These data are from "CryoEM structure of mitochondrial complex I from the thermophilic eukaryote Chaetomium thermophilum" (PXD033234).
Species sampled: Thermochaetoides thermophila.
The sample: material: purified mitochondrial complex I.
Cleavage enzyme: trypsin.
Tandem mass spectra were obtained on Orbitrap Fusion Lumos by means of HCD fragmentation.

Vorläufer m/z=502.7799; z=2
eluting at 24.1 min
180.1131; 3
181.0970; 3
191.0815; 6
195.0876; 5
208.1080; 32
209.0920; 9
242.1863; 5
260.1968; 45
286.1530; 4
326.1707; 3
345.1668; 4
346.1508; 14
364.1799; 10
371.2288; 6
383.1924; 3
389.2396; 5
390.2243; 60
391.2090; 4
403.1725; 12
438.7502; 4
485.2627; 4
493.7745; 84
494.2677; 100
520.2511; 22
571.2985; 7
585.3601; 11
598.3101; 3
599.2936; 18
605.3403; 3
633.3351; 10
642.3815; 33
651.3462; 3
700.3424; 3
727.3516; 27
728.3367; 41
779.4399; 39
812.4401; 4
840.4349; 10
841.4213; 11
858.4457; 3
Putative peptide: QPHGPVELK
Confidence: very strong, 99%
Not ruled out: none found
PTMs: none
Precursor error: +0.2 ppm
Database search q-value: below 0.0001
Protein: Succinate dehydrogenase [ubiquinone] flavoprotein subunit, mitochondrial (CTHT_0057970, G0SCP6)
Protein positions: 617-625
Protein's organism: Chaetomium thermophilum
Precursor neutral mass: 1003.545 Da
Order taken from the database: P5-V6
Peaks accounted for: 260.1968 y2; 389.2396 y3; 585.3601 y5; 642.3815 y6; 779.4399 y7; 390.2243 y7 2+; 438.7502 y8 2+; 858.4457 b8; 242.1863 y2-H2O; 371.2288 y3-H2O; 208.1080 b2-H2O; 209.0920 b2-NH3; 345.1668 b3-H2O; 346.1508 b3-NH3; 403.1725 b4-NH3; 598.3101 b6-H2O; 599.2936 b6-NH3; 727.3516 b7-H2O; 728.3367 b7-NH3; 364.1799 b7-H2O 2+; 840.4349 b8-H2O; 841.4213 b8-NH3; 493.7745 prec-H2O 2+; 494.2677 prec-NH3 2+; 195.0876 HG internal; 326.1707 PVE internal; 383.1924 GPVE internal; 391.2090 HGPV internal